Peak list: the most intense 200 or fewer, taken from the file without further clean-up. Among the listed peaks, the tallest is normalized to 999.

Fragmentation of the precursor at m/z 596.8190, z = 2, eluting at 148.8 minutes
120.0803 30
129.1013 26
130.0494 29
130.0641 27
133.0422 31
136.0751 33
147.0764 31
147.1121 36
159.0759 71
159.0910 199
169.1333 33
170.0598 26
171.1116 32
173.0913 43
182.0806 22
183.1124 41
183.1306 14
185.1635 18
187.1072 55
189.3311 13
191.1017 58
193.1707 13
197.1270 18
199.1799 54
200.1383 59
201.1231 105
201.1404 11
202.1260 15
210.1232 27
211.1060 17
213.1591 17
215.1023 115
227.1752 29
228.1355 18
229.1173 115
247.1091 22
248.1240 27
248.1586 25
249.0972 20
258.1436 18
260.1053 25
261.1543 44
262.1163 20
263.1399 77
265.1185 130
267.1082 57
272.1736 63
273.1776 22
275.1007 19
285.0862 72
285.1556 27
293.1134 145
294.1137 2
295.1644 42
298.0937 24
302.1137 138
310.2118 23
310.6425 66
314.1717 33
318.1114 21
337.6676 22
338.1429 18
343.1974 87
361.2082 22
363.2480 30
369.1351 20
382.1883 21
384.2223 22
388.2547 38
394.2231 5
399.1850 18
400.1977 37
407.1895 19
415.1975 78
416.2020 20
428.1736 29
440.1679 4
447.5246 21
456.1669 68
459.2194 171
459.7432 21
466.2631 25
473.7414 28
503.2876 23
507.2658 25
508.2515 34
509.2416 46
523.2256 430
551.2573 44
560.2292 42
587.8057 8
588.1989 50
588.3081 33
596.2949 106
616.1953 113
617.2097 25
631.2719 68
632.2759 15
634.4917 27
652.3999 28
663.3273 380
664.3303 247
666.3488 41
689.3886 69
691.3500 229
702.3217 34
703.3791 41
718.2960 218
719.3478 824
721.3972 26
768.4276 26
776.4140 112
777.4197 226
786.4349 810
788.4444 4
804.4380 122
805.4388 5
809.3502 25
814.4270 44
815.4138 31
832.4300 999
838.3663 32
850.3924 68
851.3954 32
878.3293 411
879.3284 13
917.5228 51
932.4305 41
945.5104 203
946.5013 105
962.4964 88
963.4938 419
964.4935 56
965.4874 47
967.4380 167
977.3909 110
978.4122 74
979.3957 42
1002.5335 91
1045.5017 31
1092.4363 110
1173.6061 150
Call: HEAGQPVLIGTA (confident)
Molecular formula: C52H85N15O17 | Calculated monoisotopic mass: 1191.6248 Da | Precursor error: -1.1 ppm | Explained intensity: 31% | Backbone bonds with an ion: 8 of 11 | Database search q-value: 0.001 | Protein's organism: Schaalia odontolytica | Specificity: one end was not made by the enzyme
Fragment assignments: y2-H2O at 173.0913 | y2 at 191.1017 | y3 at 248.1240 | b2-H2O at 249.0972 | b2 at 267.1082 | int. PVL at 310.2118 | b6^2 at 310.6425 | b3 at 338.1429 | y4-H2O at 343.1974 | y4 at 361.2082 | b5 at 523.2256 | prec-NH3^2 at 588.3081 | y7-H2O at 652.3999 | a7 at 691.3500 | b7-NH3 at 702.3217 | b7 at 719.3478 | a8 at 804.4380 | a8 M+1 at 805.4388 | b8-H2O at 814.4270 | b8 at 832.4300 | a9 at 917.5228 | b9 at 945.5104 | b10 at 1002.5335

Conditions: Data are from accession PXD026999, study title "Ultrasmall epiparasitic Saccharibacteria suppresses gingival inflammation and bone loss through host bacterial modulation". The biological material was derived from Schaalia odontolytica. Sample details: material: cell wall; medium: brain heart infusion (BHI) broth; time: 24 h growth; extract: mutanolysin-released cell wall proteins. Digestion enzyme: trypsin. Tandem mass spectra were obtained on Orbitrap Fusion.